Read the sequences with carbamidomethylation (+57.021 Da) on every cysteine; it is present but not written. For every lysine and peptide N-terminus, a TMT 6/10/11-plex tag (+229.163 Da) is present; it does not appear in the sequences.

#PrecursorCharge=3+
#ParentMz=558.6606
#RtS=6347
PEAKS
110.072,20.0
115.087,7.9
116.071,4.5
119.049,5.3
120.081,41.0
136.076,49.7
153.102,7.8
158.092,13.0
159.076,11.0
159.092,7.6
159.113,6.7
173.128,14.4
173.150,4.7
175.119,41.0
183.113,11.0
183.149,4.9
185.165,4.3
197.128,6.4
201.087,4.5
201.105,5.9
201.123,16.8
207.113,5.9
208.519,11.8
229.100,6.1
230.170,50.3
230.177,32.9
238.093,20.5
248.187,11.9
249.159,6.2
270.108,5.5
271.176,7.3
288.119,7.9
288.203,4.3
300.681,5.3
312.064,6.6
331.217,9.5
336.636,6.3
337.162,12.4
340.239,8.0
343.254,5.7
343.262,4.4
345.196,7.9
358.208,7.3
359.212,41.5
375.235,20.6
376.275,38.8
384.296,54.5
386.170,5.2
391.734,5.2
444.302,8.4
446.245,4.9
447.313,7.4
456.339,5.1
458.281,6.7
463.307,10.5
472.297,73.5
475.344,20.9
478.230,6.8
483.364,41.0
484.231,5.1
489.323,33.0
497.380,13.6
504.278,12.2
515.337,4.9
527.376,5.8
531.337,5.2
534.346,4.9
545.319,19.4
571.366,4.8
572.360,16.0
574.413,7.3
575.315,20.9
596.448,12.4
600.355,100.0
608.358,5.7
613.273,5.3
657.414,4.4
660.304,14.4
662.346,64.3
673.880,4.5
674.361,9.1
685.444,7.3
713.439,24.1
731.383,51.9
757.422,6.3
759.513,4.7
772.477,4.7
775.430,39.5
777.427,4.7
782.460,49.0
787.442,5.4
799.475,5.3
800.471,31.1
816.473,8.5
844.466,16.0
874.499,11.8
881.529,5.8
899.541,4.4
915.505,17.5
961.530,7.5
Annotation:
m/z 175.119: y1
m/z 288.203: y2
m/z 375.235: y3
m/z 504.278: y4
m/z 575.315: y5
m/z 662.346: y6
m/z 775.430: y7
m/z 874.499: y8
m/z 961.530: y9
m/z 359.212: b1
m/z 472.297: b2
m/z 600.355: b3
m/z 713.439: b4
m/z 800.471: b5
m/z 899.541: b6
m/z 158.092: y1-NH3
m/z 271.176: y2-NH3
m/z 358.208: y3-NH3
m/z 757.422: y7-H2O
m/z 782.460: b5-H2O
m/z 881.529: b6-H2O
m/z 331.217: a1
m/z 444.302: a2
m/z 572.360: a3
m/z 685.444: a4
m/z 772.477: a5
m/z 270.108: int. SAE-H2O
m/z 288.119: int. SAE
m/z 230.170: cleaved tag
Candidate sequences:
- ELQLSVLSAESLR (high, 99%)
Elemental formula: C70[13C]4H129N18[15N]O24
Precursor mass error: +2.2 ppm
Explained intensity: 45%
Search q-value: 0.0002
Protein match: Phosphatidylinositol 4-phosphate 3-kinase C2 domain-containing subunit alpha (PIK3C2A, O00443)
Protein's organism: Homo sapiens
Precursor neutral mass: 1672.960 Da

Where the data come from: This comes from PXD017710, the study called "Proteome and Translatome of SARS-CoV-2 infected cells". Origin (species): Homo sapiens. Conditions of this sample: run type: fraction series; material: cells; fraction: 4. Peptides were produced with trypsin as the protease. Instrument and fragmentation method: Q Exactive HF, HCD.